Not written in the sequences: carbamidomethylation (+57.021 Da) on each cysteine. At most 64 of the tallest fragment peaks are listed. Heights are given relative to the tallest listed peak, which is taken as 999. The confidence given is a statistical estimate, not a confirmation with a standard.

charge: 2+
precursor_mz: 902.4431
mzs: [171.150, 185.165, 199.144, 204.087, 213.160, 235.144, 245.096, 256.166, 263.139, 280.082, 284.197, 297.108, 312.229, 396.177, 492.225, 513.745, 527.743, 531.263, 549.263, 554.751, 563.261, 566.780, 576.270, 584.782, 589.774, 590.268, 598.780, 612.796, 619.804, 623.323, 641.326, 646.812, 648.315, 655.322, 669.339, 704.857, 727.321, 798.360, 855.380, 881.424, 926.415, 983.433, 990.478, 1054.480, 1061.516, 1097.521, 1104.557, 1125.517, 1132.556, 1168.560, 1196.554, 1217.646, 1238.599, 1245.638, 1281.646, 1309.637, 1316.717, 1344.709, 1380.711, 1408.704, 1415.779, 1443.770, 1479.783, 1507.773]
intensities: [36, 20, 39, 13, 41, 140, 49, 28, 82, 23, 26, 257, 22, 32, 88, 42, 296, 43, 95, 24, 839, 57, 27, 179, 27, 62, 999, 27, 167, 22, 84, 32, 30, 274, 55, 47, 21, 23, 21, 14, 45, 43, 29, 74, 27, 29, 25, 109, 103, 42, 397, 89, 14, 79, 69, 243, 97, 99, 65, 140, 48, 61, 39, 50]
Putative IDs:
1. APM(ox)YYRGAQAAIVVYD (prob. 0.99)
Mods: oxidation on M3
Chemical formula: C82H122N20O24S
Error: +3.0 ppm
Intensity explained: 80%
Residues the ladder does not order: A1-R6, Y15-D16
Matched peaks:
| m/z | ion |
|---|---|
| 598.780 | b11++ |
| 563.261 | b10++ |
| 1196.554 | b11 |
| 527.743 | b9++ |
| 655.322 | b12++ |
| 297.108 | y2 |
| 1309.637 | b12 |
| 235.144 | int VY-CO |
| 1408.704 | b13 |
| 1125.517 | b10 |
| 1132.556 | b11-CH4SO |
| 1344.709 | b13-CH4SO |
| 263.139 | int VY |
| 1245.638 | b12-CH4SO |
| 1054.480 | b9 |
| 1281.646 | a12 |
| 1380.711 | a13 |
| 590.268 | b11-NH3++ |
| 1443.770 | b14-CH4SO |
| 1507.773 | b14 |
| 245.096 | int PM(ox) |
| 704.857 | b13++ |
| 926.415 | b8 |
| 1168.560 | a11 |
| 213.160 | int IV |
| 1479.783 | a14 |
| 199.144 | int VV |
| 171.150 | int VV-CO |
| 396.177 | y3 |
| 646.812 | b12-NH3++ |
| 990.478 | b9-CH4SO |
| 1097.521 | a10 |
| 256.166 | int AAI |
| 1061.516 | b10-CH4SO |
| 589.774 | b11-H2O++ |
| 284.197 | int AIV |
| 554.751 | b10-NH3++ |
| 798.360 | b6 |
| 312.229 | int IVV |
| 855.380 | b7 |
| 727.321 | int PM(ox)YYR |
| 185.165 | int IV-CO |

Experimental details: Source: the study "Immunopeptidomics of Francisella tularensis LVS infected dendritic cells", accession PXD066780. No enzymatic digestion preceded the measurement of these peptides. Analysis was carried out on Q Exactive.